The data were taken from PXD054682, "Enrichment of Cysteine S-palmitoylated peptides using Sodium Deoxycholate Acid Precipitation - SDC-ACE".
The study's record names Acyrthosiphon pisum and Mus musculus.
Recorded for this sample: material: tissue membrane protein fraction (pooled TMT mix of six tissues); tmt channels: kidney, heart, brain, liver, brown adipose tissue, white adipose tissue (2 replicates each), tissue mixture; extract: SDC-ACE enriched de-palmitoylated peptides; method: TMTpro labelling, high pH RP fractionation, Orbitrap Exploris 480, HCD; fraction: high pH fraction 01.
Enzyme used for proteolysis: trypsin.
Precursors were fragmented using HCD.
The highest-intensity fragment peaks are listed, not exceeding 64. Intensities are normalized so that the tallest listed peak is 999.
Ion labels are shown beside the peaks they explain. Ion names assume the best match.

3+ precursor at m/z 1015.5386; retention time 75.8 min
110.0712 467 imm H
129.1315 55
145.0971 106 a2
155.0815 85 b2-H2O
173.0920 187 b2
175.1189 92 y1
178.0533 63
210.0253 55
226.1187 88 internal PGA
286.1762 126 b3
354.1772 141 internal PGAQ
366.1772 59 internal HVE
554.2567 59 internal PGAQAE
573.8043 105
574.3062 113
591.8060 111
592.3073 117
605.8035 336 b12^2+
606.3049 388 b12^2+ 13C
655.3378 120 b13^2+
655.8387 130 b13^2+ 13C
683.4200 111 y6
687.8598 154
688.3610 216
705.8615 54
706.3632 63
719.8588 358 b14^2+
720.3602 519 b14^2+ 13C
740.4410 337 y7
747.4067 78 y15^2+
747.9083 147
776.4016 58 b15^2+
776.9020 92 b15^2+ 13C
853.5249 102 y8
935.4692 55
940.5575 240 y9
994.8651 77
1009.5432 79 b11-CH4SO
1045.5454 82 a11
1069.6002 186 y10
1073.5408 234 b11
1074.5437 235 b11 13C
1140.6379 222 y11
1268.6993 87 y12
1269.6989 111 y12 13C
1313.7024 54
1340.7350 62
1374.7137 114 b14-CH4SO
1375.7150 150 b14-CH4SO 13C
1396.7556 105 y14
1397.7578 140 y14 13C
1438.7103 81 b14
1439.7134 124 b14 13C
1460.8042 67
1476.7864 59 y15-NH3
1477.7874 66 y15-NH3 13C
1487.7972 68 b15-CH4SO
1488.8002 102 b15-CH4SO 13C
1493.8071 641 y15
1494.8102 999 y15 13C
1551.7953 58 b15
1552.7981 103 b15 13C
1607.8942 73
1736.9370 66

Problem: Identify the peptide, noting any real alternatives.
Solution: TALAM[Oxidation]GADRGIHVEIPGAQAESLGPLQVAR
Estimated confidence: 0.99

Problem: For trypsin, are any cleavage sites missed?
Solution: Yes, 1; the enzyme did not cut after R9.

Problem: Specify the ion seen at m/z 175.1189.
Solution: mz=175.1189; ion=y1; description=the last residue (R), charge 1+

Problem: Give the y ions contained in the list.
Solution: y1, y6, y7, y8, y9, y10, y11, y12, y14 and y15.

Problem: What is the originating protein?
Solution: Electron transfer flavoprotein subunit beta (Etfb, Q9DCW4, Mus musculus), residues 77 to 106; number of other genes with the same peptide: 1.